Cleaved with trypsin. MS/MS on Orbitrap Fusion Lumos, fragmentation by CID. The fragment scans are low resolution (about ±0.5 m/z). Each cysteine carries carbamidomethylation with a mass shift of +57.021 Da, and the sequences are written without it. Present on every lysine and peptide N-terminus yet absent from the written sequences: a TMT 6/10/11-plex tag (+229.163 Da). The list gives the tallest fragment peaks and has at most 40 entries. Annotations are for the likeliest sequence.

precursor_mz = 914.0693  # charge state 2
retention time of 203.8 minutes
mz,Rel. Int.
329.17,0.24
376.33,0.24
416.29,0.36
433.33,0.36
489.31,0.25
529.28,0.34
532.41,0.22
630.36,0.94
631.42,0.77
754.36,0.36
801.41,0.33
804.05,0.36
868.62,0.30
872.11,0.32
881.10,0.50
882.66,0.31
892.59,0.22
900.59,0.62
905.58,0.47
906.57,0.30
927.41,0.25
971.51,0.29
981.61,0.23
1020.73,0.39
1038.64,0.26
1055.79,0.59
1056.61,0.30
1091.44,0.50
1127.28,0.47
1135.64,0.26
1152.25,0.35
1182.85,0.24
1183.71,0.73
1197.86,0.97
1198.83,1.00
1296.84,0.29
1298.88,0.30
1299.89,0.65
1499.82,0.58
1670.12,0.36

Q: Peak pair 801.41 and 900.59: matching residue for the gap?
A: Measured gap 99.18 versus residue mass 99.07: a match to valine (V).

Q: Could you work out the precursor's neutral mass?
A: It is 1826.124 Da, since (m/z − 1.00728) × 2 gives that value.

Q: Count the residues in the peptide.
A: A total of 14 residues.

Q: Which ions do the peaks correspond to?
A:
b1	329.17
y1	376.33
b2	416.29
y2	433.33
b3	529.28
y3	532.41
b4	630.36
y6	801.41
y7	900.59
b7	927.41
b10	1182.85
y10	1197.86
y11	1298.88

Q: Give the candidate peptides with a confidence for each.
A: VSITPAEVGVLVGK (very strong)

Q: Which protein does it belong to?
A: Profilin-1 (Pfn1, P62963), residues 41 to 54.

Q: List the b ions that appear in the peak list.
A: b1, b2, b3, b4, b7 and b10.

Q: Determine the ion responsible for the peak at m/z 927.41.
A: m/z: 927.41 | Ion: b7 | Description: the first 7 residues (VSITPAE), charge 1+

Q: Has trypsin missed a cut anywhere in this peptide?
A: There are none.